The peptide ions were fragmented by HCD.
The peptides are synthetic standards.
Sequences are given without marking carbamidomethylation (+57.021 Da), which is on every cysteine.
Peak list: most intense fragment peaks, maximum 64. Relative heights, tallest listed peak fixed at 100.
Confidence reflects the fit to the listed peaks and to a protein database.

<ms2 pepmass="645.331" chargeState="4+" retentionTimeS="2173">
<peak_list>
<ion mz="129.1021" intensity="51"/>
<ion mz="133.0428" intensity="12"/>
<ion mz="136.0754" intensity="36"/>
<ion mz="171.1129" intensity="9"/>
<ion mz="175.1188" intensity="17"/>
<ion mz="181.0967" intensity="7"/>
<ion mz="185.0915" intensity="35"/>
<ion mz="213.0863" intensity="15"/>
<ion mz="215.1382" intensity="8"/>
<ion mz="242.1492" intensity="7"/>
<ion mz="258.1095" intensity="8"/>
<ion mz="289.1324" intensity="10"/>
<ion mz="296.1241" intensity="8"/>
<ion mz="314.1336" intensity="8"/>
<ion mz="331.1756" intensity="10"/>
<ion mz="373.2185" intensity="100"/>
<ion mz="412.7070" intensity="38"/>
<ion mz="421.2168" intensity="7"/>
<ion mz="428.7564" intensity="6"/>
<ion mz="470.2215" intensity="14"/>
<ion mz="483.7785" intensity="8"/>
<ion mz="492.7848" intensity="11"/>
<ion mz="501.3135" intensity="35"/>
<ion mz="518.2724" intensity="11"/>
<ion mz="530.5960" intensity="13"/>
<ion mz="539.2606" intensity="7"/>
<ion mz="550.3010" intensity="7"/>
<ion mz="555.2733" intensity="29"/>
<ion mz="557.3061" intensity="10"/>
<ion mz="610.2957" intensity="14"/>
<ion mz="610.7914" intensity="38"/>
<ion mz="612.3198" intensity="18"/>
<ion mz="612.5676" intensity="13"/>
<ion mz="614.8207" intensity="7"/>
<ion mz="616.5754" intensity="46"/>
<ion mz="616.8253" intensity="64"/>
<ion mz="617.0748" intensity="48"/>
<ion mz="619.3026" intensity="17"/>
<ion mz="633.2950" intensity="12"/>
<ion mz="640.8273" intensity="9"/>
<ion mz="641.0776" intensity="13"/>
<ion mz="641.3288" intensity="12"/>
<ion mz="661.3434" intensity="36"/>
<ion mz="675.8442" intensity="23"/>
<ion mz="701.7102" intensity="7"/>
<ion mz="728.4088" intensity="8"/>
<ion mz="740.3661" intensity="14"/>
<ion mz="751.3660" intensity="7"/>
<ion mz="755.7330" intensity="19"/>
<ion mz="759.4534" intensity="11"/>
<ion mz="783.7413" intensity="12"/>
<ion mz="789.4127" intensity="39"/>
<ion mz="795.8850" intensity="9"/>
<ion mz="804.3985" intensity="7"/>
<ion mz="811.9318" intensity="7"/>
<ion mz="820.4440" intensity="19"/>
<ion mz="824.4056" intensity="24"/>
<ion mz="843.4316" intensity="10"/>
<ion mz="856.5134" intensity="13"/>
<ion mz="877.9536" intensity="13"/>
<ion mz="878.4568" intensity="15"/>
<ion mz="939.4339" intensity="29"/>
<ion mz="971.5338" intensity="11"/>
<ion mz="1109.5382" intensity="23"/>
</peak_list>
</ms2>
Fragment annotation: 175.1188 -> y1 +R | 373.2185 -> y3 +PT | 501.3135 -> y4 +K | 661.3434 -> y5 +C | 331.1756 -> y5(2+) | 824.4056 -> y6 +Y | 412.7070 -> y6(2+) | 939.4339 -> y7 +D | 470.2215 -> y7(2+) | 1109.5382 -> y9 +GL | 555.2733 -> y9(2+) | 619.3026 -> y10(2+) +Q | 675.8442 -> y11(2+) +L | 740.3661 -> y12(2+) +E | 804.3985 -> y13(2+) +Q | 755.7330 -> y18(3+) | 789.4127 -> y19(3+) +T | 616.5754 -> y20(4+) +P | 213.0863 -> b2 +DP | 314.1336 -> b3 +T | 633.2950 -> b5 +YR | 843.4316 -> b7 +PL | 971.5338 -> b8 +K | 550.3010 -> b9(2+) +Q | 614.8207 -> b10(2+) +E | 820.4440 -> b14(2+) | 877.9536 -> b15(2+) +D | 610.2957 -> y10-18(2+) | 610.7914 -> y10-17(2+) | 795.8850 -> y13-17(2+) | 296.1241 -> b3-18 | 811.9318 -> b14-17(2+) | 185.0915 -> a2 | 640.8273 -> parent-18(4+) | 641.0776 -> parent-17(4+) | 171.1129 -> int(GL) | 242.1492 -> int(LQ) | 258.1095 -> int(QE) | 289.1324 -> int(CK) | 421.2168 -> int(TYR) | 518.2724 -> int(PTYR) | 728.4088 -> int(PTYRPL) | 133.0428 -> immonium C(cam) | 136.0754 -> immonium Y | 616.8253 -> y20(4+) M+1 | 617.0748 -> y20(4+) M+2 | 641.3288 -> parent-17(4+) M+1 | 878.4568 -> b15(2+) M+1
Top candidate: DPTYRPLKQELQGLDYCKPTR (prob. 0.99)
Modifications: only the fixed ones | Chemical formula: C113H180N32O35S | Calculated mass: 2577.3010 Da | Backbone bonds with an ion: 16 of 20 | Neutral mass: 2577.295 Da | Order not shown by the fragments: Y4-R5, P6-L7, G13-L14, P19-T20